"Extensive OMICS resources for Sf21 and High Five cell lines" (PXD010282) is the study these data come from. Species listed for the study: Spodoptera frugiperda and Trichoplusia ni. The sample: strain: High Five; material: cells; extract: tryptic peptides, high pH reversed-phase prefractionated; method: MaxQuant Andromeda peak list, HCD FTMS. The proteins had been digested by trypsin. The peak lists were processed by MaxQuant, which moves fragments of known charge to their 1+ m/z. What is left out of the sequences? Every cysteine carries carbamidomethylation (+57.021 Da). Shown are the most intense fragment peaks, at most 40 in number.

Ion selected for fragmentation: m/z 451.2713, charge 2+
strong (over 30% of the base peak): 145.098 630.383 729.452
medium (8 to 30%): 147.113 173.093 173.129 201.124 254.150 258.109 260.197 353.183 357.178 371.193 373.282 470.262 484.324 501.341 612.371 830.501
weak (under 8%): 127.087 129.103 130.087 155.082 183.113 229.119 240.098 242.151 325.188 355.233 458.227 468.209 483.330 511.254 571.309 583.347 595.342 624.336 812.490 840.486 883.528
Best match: ATVEQLLK, 0.99
Calculated mass: 900.5280 Da | Precursor mass error: +0.0 ppm | Intensity explained: 92% | Cleavages seen: 7 of 7 | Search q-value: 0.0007 | Neutral mass: 900.528 Da | Order taken from the database: none
Assigned peaks:
m/z 129.103: y1-H2O
m/z 130.087: y1-NH3
m/z 145.098: a2
m/z 147.113: y1
m/z 155.082: b2-H2O
m/z 173.093: b2
m/z 173.129: int. TV-CO
m/z 183.113: int. TV-H2O
m/z 201.124: int. TV
m/z 229.119: int. VE
m/z 240.098: int. EQ-H2O
m/z 242.151: int. QL
m/z 254.150: b3-H2O
m/z 258.109: int. EQ
m/z 260.197: y2
m/z 353.183: int. EQL-H2O
m/z 355.233: int. QLL
m/z 357.178: int. VEQ
m/z 371.193: int. EQL
m/z 373.282: y3
m/z 458.227: int. TVEQ
m/z 470.262: int. VEQL
m/z 483.330: y4-H2O
m/z 501.341: y4
m/z 511.254: b5-H2O
m/z 612.371: y5-H2O
m/z 624.336: b6-H2O
m/z 630.383: y5
m/z 729.452: y6
m/z 812.490: y7-H2O
m/z 830.501: y7